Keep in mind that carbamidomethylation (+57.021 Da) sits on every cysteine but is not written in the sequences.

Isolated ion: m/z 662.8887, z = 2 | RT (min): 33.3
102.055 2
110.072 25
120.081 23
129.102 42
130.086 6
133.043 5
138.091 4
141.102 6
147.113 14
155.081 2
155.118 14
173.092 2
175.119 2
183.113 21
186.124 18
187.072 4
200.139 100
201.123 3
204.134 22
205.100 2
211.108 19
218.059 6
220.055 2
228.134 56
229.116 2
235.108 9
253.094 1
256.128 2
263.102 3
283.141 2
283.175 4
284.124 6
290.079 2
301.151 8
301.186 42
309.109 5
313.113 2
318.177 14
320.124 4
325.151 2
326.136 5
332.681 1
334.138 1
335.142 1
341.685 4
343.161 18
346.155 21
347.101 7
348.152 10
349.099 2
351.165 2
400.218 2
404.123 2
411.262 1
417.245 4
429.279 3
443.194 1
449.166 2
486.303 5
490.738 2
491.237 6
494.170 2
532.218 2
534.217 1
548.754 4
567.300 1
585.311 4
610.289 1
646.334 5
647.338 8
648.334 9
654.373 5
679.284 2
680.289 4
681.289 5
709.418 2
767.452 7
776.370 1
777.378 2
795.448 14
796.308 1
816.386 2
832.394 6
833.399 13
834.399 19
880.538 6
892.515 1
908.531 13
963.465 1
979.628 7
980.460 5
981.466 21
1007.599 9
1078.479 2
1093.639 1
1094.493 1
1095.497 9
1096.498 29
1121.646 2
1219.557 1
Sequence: NRVNTPILVNGK 90%
PTMs: none | Precursor mass error: +0.4 ppm | Explained intensity: 24% | Cleavages seen: 7 of 11 | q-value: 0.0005 | From protein: Glucose-6-phosphate isomerase (DPMN_173383, A0A9D4E2K9) | Position in protein: 110-121 | Species: Dreissena polymorpha | Neutral mass: 1323.763 Da
Peak labels: y1-H2O (129.102), y1-NH3 (130.086), y1 (147.113), y2-H2O (186.124), y2 (204.134), y3-NH3 (301.151), y3 (318.177), b6-H2O^2+ (332.681), b6^2+ (341.685), y4-NH3 (400.218), y4 (417.245), b5-H2O (567.300), b5 (585.311), parent-NH3^2+ (654.373), a7 (767.452), b7 (795.448), a8 (880.538), b8 (908.531), b9 (1007.599), a10 (1093.639), b10 (1121.646)
Another precursor seems to contribute: NIDFGECGKPGK/2 at m/z 661.31, with b2 (228.134), y3 (301.186), b3 (343.161), y4 (429.279), y5 (486.303), y6 (646.334), y8 (832.394), y10 (1094.493)

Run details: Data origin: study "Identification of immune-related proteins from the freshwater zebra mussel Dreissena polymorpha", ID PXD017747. Source organism: Dreissena polymorpha. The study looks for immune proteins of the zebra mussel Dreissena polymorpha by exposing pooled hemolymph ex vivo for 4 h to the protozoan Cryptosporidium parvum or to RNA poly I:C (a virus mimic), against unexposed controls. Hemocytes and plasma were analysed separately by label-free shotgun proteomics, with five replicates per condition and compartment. The sample was digested using trypsin. The spectra were recorded on Q Exactive HF.